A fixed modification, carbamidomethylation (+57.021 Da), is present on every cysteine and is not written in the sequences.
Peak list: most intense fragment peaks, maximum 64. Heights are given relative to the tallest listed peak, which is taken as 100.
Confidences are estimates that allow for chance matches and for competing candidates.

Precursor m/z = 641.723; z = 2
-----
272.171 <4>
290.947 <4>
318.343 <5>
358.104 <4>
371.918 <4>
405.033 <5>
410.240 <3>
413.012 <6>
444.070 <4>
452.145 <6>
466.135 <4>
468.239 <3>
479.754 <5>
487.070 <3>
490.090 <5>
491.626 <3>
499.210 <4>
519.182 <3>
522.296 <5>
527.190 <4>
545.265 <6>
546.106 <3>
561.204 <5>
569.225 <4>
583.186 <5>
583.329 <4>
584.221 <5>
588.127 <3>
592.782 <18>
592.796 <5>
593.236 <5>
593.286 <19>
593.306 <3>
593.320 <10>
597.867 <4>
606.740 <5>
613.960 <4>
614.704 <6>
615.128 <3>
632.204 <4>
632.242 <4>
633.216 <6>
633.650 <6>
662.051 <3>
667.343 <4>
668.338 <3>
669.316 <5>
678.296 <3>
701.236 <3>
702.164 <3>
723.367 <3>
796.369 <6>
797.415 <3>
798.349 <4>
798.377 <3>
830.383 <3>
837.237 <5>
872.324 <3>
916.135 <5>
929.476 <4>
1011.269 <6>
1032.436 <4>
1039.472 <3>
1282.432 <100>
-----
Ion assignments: 272.171 (y2 +PR), 796.369 (y7), 487.070 (b2 +Y[Phospho]Y[Phospho]), 615.128 (b3 +Q), 702.164 (b4 +S), 1011.269 (b7 +GDH), 633.216 (parent-NH3 2+), 1282.432 (parent)
Candidate sequences:
#1 Y[Phospho]Y[Phospho]QSGDHPR | 0.90
PTMs: phosphorylation on Y1 and phosphorylation on Y2
Formula: C49H69N15O22P2
Monoisotopic mass: 1281.4217 Da
Matched intensity: 33%
Observed mass: 1281.431 Da
Residues whose order the peaks leave open: G5-H7, P8-R9

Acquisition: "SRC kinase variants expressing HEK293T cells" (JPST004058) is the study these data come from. The sample under study is from Homo sapiens. Sample conditions: strain: HEK293T; material: cell lysate; extract: TiO2 phosphopeptide enrichment. The digestion used trypsin.